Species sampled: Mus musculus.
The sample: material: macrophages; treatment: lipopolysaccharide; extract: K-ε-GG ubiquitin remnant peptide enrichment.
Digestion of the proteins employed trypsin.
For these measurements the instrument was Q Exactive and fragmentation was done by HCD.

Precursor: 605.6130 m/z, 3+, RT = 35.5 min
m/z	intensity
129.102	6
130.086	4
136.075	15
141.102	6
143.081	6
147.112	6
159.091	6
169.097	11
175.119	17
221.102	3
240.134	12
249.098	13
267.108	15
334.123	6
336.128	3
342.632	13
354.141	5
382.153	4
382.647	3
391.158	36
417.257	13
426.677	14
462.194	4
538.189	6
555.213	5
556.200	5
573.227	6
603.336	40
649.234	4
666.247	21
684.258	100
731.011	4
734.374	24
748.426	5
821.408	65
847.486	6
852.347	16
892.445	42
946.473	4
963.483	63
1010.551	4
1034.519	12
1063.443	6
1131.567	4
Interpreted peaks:
175.119 y1
417.257 y2
603.336 y3
734.374 y4
821.408 y5
892.445 y6
963.483 y7
1034.519 y8
1131.567 y9
267.108 b2
354.141 b3
556.200 b5
684.258 b6
342.632 b6^2
391.158 b7^2
852.347 b8
426.677 b8^2
462.194 b9^2
249.098 b2-H2O
336.128 b3-H2O
538.189 b5-H2O
666.247 b6-H2O
334.123 b6-NH3^2
382.153 b7-H2O^2
382.647 b7-NH3^2
1063.443 b11-H2O
141.102 internal PA-CO
143.081 internal AA
169.097 internal PA
240.134 internal PAA
159.091 imm W
Rank 1: EHSSDQPAAASMWK[+114.0429]R, probability 0.99
Formula: C75H115N25O26S; Precursor mass error: +0.3 ppm; Matched intensity: 89%; Cleavages seen: 12 of 14; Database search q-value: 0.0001; Taxon: Mus musculus